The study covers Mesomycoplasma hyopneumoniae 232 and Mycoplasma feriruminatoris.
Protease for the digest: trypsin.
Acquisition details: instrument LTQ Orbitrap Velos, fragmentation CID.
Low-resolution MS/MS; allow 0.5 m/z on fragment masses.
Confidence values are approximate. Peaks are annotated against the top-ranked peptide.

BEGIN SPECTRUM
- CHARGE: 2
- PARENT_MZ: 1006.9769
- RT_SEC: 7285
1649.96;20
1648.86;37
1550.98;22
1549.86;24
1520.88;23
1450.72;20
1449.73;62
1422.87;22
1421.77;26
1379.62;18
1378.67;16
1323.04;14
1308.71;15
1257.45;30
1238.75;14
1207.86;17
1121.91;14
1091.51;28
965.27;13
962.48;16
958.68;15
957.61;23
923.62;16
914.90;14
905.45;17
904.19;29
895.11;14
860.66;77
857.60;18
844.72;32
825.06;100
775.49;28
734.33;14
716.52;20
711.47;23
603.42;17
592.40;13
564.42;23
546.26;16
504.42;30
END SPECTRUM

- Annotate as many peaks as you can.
  1449.73 (y14+), 1648.86 (b15+), 1091.51 (y11+), 775.49 (b7+), 1421.77 (b13+), 1549.86 (b14+), 1520.88 (y15+), 564.42 (b5+), 1550.98 (b14+ iso1), 1422.87 (b13+ iso1), 1450.72 (y14+ iso1), 1649.96 (b15+ iso1), 905.45 (y9+ or b8-NH3+), 546.26 (b5-H2O+), 962.48 (b9-NH3+), 1308.71 (b12+), 1238.75 (y12+), 592.40 (y6+)

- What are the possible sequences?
  MLTFAPNFGEEALQVASGM
Reliability: very strong

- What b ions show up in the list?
  b5, b7, b12, b13, b14 and b15.

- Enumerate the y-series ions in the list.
  y6, y11, y12, y14 and y15.